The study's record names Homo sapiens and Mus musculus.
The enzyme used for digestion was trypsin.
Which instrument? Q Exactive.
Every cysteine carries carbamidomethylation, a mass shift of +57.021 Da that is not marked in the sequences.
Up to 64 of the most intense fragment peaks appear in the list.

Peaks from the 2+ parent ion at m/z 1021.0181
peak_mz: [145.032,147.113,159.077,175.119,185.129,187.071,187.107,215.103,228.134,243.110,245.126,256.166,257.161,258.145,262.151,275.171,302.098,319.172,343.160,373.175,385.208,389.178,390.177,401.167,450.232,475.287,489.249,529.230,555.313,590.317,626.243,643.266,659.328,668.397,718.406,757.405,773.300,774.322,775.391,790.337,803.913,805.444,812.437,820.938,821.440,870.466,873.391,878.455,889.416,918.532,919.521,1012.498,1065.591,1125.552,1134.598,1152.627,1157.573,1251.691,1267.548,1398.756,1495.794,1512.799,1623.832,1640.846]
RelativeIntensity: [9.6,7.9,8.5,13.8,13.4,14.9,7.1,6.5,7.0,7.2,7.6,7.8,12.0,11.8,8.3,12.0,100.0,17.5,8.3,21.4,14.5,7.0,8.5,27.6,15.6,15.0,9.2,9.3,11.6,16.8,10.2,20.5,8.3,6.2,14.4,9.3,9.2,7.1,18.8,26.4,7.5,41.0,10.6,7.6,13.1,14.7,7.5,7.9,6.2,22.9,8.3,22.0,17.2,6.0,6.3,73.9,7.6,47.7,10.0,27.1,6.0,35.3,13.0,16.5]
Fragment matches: 147.113 y_1 +K, 275.171 y_2 +Q, 475.287 y_4 +SI, 590.317 y_5 +D, 718.406 y_6 +K, 805.444 y_7 +S, 918.532 y_8 +I, 1065.591 y_9 +F, 1152.627 y_10 +S, 1251.691 y_11 +V, 1398.756 y_12 +F, 1512.799 y_13 +N, 1640.846 y_14 +Q, 820.938 y_14^2, 870.466 y_15^2 +V, 187.071 b_2 +DA, 302.098 b_3 +D, 401.167 b_4 +V, 529.230 b_5 +Q, 643.266 b_6 +N, 790.337 b_7 +F, 889.416 b_8 +V, 257.161 y_2-18, 258.145 y_2-17, 1134.598 y_10-18, 1495.794 y_13-17, 1623.832 y_14-17, 626.243 b_6-17, 773.300 b_7-17, 159.077 a_2, 1012.498 precursor-17^2, 187.107 internal-VS, 215.103 internal-DV, 228.134 internal-VQ, 243.110 internal-QN, 343.160 internal-DVQ, 390.177 internal-QNF, 489.249 internal-VQNF, 821.440 y_14^2 iso1
Putative peptide: DADVQNFVSFISKDSIQK
Chance of being right: 99%
Modified residues: none | Elemental formula: C90H141N23O31 | Error: +2.6 ppm | Matched intensity: 74% | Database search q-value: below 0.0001